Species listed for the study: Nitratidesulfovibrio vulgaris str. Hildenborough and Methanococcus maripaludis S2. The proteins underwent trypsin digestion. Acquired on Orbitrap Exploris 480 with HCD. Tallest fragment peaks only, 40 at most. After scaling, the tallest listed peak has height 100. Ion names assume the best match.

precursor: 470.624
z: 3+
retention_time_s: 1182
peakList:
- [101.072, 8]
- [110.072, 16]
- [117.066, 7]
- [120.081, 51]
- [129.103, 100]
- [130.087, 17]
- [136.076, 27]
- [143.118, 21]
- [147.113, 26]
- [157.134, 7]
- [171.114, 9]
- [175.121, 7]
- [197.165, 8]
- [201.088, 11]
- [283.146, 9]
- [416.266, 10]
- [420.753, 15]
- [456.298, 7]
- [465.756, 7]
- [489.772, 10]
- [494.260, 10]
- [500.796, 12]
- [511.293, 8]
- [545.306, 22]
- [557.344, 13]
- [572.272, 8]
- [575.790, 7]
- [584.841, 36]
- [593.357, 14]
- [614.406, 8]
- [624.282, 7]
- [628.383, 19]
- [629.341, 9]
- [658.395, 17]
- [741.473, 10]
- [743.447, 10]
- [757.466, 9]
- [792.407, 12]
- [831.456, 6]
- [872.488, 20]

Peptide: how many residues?
It has 13 residues.

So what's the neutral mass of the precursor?
With 1.00728 as the proton mass, (m/z − 1.00728) × 3 = 1408.850 Da.

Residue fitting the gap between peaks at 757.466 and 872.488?
Taking the difference yields 115.022, in agreement with aspartate (D), residue mass 115.027.

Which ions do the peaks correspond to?
175.121 [y1]; 416.266 [y4]; 545.306 [y5]; 658.395 [y6]; 757.466 [y7]; 872.488 [y8]; 500.796 [y9^2]; 584.841 [y11^2]; 511.293 [internal PAKDV]

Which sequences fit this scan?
{"KIPAKDVIEAVAR": 0.99}

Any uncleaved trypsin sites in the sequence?
The sequence shows 2: after K1 and K5.

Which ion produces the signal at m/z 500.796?
The ion at m/z 500.796 is y9^2, corresponding to the last 9 residues (KDVIEAVAR), charge 2+.

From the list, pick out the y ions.
y1, y4, y5, y6, y7, y8, y9 and y11.